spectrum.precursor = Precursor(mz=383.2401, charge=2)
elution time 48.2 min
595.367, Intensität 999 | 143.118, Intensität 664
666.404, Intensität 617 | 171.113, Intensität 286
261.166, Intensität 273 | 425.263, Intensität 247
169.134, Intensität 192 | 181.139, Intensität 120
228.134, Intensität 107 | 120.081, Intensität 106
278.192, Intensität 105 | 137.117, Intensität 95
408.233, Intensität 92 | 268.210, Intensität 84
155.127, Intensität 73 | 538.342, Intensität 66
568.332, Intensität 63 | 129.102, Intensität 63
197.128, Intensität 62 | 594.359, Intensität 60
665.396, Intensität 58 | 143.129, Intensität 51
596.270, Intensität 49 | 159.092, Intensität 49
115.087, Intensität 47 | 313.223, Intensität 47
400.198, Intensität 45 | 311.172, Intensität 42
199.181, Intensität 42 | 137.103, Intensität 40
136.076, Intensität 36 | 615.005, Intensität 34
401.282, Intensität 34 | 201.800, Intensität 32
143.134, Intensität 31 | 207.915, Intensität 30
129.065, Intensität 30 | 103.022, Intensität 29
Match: VAGIFPR(+6.02)
Match confidence: 0.99
Formula: C30[13C]6H58N10O8
Precursor error: +2.1 ppm
Share of listed intensity explained: 73%
Backbone bonds with an ion: 6 of 6
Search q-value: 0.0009
Precursor neutral mass: 764.466 Da
Ion assignments:
m/z 595.367: y5
m/z 143.118: a2
m/z 666.404: y6
m/z 171.113: b2
m/z 261.166: y2-NH3
m/z 425.263: y3
m/z 181.139: y1
m/z 228.134: b3
m/z 120.081: immonium F
m/z 278.192: y2
m/z 408.233: y3-NH3
m/z 538.342: y4
m/z 129.065: int. AG

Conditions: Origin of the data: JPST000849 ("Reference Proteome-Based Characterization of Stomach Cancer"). In terms of species, the sample is from Homo sapiens. Experimental condition: strain: MKN-45; material: cells; health: stomach cancer; fraction: fraction 7. Digestion of the proteins employed trypsin. Mass spectrometer Q Exactive, fragmentation HCD.